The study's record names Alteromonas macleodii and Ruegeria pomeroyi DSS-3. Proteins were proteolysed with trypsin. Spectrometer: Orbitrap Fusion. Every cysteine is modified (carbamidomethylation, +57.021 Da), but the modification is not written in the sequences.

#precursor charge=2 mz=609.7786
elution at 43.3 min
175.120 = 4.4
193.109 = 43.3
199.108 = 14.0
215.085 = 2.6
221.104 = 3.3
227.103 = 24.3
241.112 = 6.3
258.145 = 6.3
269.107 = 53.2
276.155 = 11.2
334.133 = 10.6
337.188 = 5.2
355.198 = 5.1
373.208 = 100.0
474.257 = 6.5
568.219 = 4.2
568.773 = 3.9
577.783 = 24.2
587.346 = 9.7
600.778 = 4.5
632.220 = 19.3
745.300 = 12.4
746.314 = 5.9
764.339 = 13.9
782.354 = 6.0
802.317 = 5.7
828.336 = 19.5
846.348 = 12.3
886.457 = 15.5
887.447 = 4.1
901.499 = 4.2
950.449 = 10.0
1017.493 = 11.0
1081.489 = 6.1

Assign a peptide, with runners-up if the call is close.
1) HMM[Oxidation]TDLTPEK [0.99]

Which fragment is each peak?
y2 = 276.155, y3 = 373.208, y4 = 474.257, y8 = 950.449, y9 = 1081.489, b2 = 269.107, b5 = 632.220, b6 = 745.300, b7 = 846.348, y2-18 = 258.145, y3-18 = 355.198, y8-64 = 886.457, y9-64 = 1017.493, b5-64 = 568.219, b7-64 = 782.354, b7-18 = 828.336, a2 = 241.112, precursor-64^2+ = 577.783, precursor-18^2+ = 600.778, internal-TP = 199.108, internal-PE = 227.103